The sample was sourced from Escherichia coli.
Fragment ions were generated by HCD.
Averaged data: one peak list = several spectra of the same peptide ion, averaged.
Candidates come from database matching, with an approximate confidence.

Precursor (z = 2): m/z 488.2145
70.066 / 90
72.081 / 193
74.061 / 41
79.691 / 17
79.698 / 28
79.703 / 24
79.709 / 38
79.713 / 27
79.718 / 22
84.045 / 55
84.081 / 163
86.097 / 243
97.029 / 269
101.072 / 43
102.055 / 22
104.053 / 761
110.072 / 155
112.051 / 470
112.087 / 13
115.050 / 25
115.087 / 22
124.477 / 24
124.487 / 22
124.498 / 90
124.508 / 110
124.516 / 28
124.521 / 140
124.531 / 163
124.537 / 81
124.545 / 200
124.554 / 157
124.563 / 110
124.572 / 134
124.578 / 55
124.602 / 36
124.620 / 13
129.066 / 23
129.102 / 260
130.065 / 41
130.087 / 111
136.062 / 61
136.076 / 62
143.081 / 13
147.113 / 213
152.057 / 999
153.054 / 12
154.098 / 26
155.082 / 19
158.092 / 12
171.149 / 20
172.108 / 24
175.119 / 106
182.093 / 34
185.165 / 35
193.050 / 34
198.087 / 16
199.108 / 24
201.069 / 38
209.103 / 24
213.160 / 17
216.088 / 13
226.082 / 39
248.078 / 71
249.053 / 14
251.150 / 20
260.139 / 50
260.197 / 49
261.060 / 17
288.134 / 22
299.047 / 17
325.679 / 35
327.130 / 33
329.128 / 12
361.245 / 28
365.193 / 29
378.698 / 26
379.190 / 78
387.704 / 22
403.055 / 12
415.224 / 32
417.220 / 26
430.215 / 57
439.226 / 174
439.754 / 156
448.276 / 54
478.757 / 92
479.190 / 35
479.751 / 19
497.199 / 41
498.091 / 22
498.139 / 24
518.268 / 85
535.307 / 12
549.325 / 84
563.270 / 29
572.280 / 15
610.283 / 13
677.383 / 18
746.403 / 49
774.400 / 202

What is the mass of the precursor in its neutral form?
Mass (neutral) 974.414 Da, computed as (m/z − 1.00728) × 2.

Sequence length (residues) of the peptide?
8 residues in total.

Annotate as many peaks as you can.
74.061 → immonium T
84.045 → immonium Q-NH3
84.081 → immonium K-NH3
86.097 → immonium L/I
101.072 → immonium Q
104.053 → immonium M
129.102 → y1-H2O
130.087 → y1-NH3
147.113 → y1
201.069 → b2-H3PO4
260.197 → y2
299.047 → b2
329.128 → b3-H3PO4
361.245 → y3
439.226 → prec-H3PO4²⁺
448.276 → y4
549.325 → y5
677.383 → y6
746.403 → y7-H3PO4

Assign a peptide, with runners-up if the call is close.
MS(+79.97)QTSTLK
Certainty: confident, 99%

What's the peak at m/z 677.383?
It is y6 at m/z 677.383: the last 6 residues (QTSTLK), charge 1+.

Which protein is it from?
Glycerol uptake facilitator protein (glpF, P0AER0), residues 1 to 8.

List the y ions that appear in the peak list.
y1, y2, y3, y4, y5 and y6.